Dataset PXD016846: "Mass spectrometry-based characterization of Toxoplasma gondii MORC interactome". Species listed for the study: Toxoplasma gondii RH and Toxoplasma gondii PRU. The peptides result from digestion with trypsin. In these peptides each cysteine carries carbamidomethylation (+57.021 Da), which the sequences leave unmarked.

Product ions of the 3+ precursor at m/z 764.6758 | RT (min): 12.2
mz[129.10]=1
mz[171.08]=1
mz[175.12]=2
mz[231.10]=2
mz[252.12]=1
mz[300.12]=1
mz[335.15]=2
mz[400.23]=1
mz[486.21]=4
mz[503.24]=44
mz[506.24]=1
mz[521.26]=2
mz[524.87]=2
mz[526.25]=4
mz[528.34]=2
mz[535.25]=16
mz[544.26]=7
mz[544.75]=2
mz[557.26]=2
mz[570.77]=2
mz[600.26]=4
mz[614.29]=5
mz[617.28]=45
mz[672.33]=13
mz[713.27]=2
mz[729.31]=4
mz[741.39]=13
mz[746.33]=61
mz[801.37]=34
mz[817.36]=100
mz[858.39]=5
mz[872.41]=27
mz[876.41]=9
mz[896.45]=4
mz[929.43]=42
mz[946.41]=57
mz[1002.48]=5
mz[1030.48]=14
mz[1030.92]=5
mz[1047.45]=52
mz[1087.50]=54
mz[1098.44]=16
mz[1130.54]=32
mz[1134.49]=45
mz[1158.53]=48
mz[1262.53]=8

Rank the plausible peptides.
1. SLDRAEEAGTGASTEAENPACR (confidence 99%)

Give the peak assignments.
817.36 (y7) | 746.33 (y6) | 946.41 (y8) | 1087.50 (b11) | 1047.45 (y9) | 1158.53 (b12) | 1134.49 (y10) | 617.28 (y5) | 503.24 (y4) | 929.43 (b9) | 801.37 (b7) | 1130.54 (a12) | 872.41 (b8) | 535.25 (b11-H2O^2+) | 1030.48 (b10) | 672.33 (b6) | 1262.53 (y12) | 544.26 (b11^2+) | 614.29 (b13-H2O^2+) | 1002.48 (a10) | 486.21 (y4-NH3) | 600.26 (y5-NH3) | 175.12 (y1) | 570.77 (b12-H2O^2+) | 335.15 (y2) | 231.10 (internal TE) | 252.12 (y4^2+)